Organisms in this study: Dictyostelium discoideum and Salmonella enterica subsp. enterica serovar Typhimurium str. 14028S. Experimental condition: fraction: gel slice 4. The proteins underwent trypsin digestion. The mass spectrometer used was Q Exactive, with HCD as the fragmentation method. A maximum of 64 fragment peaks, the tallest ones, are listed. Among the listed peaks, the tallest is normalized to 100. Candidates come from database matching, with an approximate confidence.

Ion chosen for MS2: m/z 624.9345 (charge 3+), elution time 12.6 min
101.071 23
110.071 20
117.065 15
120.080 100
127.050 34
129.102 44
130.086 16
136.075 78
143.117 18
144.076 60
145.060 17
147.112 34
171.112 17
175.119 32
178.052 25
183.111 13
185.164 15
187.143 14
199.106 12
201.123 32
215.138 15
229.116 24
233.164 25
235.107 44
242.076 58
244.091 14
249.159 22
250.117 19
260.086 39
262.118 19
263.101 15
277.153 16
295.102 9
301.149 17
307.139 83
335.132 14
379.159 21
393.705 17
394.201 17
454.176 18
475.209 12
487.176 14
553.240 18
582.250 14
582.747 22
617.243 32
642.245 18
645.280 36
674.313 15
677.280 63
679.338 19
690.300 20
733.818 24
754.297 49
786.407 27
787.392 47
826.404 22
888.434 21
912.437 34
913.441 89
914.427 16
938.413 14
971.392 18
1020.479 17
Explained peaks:
y1+: 147.112
y2+: 307.139
y3+: 454.176
y4+: 617.243
y5+: 754.297
y7+: 938.413
y11++: 677.280
y12++: 733.818
b2+: 145.060
b3+: 260.086
y1-H2O+: 129.102
y1-NH3+: 130.086
y4-CH4SO+: 553.240
y5-CH4SO+: 690.300
y9-H2O++: 582.250
y11-CH4SO++: 645.280
b2-H2O+: 127.050
b3-H2O+: 242.076
a2+: 117.065
internal LG-CO: 143.117
internal LG: 171.112
internal DF-CO: 235.107
internal DQ: 244.091
internal DF: 263.101
Q immonium: 101.071
H immonium: 110.071
F immonium: 120.080
Y immonium: 136.075
ID: GSDFLGDQDAIHYM[Oxidation]C[Carbamidomethyl]K
Reliability: 99%
Mods: oxidation on M14 and carbamidomethylation on C15 | Formula: C79H117N21O28S2 | Monoisotopic mass: 1871.7818 Da | Precursor error: -0.1 ppm | Bond coverage: 10 of 15 | Species: Dictyostelium discoideum | Observed mass: 1871.782 Da